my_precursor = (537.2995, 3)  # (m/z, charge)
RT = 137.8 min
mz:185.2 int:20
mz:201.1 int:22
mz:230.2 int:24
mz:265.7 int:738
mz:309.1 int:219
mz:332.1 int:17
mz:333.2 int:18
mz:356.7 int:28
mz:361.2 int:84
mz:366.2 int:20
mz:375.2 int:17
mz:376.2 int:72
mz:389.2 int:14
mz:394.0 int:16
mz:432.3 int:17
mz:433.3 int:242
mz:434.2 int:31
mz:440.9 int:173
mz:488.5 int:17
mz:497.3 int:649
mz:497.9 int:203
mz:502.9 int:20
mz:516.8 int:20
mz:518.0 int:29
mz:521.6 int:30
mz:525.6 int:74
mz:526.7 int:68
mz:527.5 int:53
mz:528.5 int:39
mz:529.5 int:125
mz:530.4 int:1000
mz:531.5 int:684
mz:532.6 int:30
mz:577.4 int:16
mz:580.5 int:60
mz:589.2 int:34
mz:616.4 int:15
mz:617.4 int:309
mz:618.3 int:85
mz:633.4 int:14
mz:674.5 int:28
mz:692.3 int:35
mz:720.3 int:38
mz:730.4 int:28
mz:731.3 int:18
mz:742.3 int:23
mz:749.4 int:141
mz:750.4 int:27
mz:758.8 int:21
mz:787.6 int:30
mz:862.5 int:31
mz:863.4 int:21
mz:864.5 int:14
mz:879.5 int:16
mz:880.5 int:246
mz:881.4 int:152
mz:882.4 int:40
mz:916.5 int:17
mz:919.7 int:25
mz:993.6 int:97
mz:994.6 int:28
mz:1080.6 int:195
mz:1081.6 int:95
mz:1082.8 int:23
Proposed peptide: (tmt)-MPSFGMLSPGK(tmt), 99%
Calculated monoisotopic mass: 1608.8774 Da | Precursor error: -0.4 ppm | Backbone bonds with an ion: 8 of 10 | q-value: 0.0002 | Stretches of unproven order: P2-F4
Peaks accounted for: 530.4 y3; 265.7 y3²⁺; 497.3 b7²⁺; 617.4 y4; 880.5 b6; 433.3 y2; 309.1 y4²⁺; 1080.6 b8; 440.9 b6²⁺; 881.4 b6 isotope; 749.4 b5; 993.6 b7; 1081.6 b8 isotope; 618.3 y4 isotope; 361.2 b1; 376.2 y1; 580.5 b9-H2O²⁺; 692.3 b4; 589.2 b9²⁺; 434.2 y2 isotope; 862.5 b6-H2O; 730.4 y5; 994.6 b7 isotope; 750.4 b5 isotope; 863.4 b6-H2O isotope

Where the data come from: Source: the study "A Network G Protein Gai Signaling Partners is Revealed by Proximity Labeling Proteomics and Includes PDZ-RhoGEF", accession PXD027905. The origin of the sample is Homo sapiens. Proteins were cut into peptides with trypsin. Fragment spectra were generated by CID and measured on Orbitrap Fusion. Expect fragment mass errors of up to 0.5 m/z.